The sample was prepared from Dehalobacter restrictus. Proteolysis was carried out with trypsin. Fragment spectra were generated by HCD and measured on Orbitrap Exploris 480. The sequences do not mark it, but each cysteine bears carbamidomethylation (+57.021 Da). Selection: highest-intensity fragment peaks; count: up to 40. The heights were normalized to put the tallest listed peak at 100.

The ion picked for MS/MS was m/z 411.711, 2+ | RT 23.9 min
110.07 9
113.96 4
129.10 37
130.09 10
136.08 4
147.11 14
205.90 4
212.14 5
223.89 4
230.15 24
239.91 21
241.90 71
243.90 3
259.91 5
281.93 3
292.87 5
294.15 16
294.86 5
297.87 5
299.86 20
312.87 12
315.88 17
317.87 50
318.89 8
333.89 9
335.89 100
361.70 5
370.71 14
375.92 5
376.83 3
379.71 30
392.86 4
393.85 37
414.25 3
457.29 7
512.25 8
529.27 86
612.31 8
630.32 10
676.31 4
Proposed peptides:
* RVASDM[+15.9949]K (99%)
Modifications: oxidation on M6; Elemental formula: C32H59N11O12S; Calculated mass: 821.4065 Da; Bonds covered: 3 of 6; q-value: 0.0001; Protein: DUF1015 family protein (GQ588_01345, A0A857DFU2); Organism: Dehalobacter restrictus
Peak annotations:
110.07 9 ?
113.96 4 ?
129.10 37 y_1-H2O
130.09 10 y_1-NH3
136.08 4 ?
147.11 14 y_1
205.90 4 ?
212.14 5 ?
223.89 4 ?
230.15 24 y_2-CH4SO
239.91 21 ?
241.90 71 ?
243.90 3 ?
259.91 5 ?
281.93 3 ?
292.87 5 ?
294.15 16 y_2
294.86 5 ?
297.87 5 ?
299.86 20 ?
312.87 12 ?
315.88 17 ?
317.87 50 ?
318.89 8 ?
333.89 9 ?
335.89 100 ?
361.70 5 ?
370.71 14 ?
375.92 5 ?
376.83 3 ?
379.71 30 p-CH4SO++
392.86 4 ?
393.85 37 ?
414.25 3 b_4
457.29 7 ?
512.25 8 b_5-NH3
529.27 86 b_5
612.31 8 b_6-CH4SO
630.32 10 ?
676.31 4 b_6